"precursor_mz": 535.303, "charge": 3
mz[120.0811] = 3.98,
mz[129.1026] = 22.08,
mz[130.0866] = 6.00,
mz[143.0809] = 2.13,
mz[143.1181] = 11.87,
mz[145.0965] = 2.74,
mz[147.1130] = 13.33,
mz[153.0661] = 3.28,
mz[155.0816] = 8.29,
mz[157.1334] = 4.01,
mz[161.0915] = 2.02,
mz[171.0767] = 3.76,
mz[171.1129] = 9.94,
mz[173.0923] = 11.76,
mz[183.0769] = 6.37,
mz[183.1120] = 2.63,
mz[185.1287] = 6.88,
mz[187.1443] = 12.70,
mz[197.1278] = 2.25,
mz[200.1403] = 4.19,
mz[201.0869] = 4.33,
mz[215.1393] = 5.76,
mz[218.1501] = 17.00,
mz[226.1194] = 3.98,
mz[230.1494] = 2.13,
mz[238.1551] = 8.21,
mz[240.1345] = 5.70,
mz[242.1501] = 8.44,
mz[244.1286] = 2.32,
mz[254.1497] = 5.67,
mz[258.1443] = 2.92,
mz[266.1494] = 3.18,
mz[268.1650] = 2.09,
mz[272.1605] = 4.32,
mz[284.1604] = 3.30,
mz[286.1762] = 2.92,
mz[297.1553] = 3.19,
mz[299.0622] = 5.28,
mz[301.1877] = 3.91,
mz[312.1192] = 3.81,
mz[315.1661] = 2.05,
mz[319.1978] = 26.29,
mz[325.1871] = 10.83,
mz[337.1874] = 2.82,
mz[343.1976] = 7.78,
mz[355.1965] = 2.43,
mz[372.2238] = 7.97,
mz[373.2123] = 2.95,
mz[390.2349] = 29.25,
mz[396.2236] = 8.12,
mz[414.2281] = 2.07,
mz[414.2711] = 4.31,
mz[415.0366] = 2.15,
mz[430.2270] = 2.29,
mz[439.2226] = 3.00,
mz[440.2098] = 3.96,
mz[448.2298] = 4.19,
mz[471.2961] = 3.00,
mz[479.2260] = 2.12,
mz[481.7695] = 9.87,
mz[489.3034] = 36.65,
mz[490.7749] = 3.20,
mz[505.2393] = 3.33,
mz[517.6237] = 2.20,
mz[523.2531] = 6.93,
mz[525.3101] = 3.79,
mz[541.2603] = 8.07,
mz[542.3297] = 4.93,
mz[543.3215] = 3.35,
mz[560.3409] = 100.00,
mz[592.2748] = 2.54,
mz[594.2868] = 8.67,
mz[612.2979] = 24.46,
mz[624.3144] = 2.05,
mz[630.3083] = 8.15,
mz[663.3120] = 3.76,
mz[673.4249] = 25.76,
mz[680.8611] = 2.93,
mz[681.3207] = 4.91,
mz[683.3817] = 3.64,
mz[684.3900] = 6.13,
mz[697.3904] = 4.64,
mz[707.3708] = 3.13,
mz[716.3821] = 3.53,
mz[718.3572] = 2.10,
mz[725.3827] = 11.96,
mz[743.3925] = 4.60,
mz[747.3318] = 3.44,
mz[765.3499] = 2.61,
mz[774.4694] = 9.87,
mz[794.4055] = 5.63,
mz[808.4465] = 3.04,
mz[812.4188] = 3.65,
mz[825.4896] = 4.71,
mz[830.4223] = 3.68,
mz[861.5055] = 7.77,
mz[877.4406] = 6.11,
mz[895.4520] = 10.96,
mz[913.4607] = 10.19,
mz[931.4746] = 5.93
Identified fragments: y1 147.11; y2 218.15; y3 319.20; y4 390.23; y5 489.30; y6 560.34; y7 673.42; y8 774.47; y9 861.51; b2 201.09; b6 630.31; b7 743.39; b8 830.42; b9 931.47; y1-H2O 129.10; y1-NH3 130.09; y2-H2O 200.14; y3-H2O 301.19; y4-H2O 372.22; y4-NH3 373.21; y5-H2O 471.30; y6-H2O 542.33; y6-NH3^2 272.16; b2-H2O 183.08; b3-H2O 312.12; b4-H2O 440.21; b5-H2O 541.26; b6-H2O 612.30; b7-H2O 725.38; b8-H2O 812.42; b9-H2O 913.46; a2 173.09; int AV-CO 143.12; int AL-CO 157.13; int AV 171.11; int AL 185.13; int TI-CO 187.14; int TI-H2O 197.13; int TI 215.14; int ATA-H2O 226.12; int KT 230.15; int EK-H2O 240.13; int AVA 242.15; int ATA 244.13; int EK 258.14; int TAL-H2O 268.17; int TAL 286.18; int AVAT 343.20; int KTAL 414.27; int AEKT 430.23
Putative peptide: EAEKTALSTIAVATAK [secure]
Mods: none; Elemental formula: C69H122N18O25; Share of listed intensity explained: 71%; Bond coverage: 11 of 15; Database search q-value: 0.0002; Observed mass: 1602.887 Da

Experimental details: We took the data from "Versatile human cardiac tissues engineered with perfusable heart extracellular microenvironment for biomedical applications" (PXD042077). This one is from Sus scrofa domesticus. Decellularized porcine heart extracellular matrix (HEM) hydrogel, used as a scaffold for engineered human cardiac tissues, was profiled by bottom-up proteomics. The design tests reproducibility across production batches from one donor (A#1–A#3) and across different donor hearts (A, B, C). Conditions of this sample: material: decellularized heart extracellular matrix hydrogel. For digestion, trypsin was used. The spectra come from Q Exactive HF, and fragmentation was by HCD.